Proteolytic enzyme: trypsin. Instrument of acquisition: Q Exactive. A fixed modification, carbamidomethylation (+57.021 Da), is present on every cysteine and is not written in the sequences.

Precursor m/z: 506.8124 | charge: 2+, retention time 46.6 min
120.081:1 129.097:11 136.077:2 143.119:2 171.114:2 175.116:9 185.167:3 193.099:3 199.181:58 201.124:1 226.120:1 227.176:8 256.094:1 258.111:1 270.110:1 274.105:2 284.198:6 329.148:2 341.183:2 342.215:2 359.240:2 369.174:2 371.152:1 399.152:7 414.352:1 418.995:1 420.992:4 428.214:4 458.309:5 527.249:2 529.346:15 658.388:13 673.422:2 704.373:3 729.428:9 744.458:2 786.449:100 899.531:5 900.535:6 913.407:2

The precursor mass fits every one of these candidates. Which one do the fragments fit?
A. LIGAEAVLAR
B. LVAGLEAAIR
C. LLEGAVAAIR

A (LIGAEAVLAR).

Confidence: firm, 99%
Annotated peaks: {"y3": 359.240, "y4": 458.309, "y5": 529.346, "y6": 658.388, "y7": 729.428, "y8": 786.449, "y9": 899.531, "b2": 227.176, "b3": 284.198, "y3-NH3": 342.215, "a2": 199.181, "int IG-CO": 143.119, "int IG": 171.114, "int GAE": 258.111, "int GAEA": 329.148}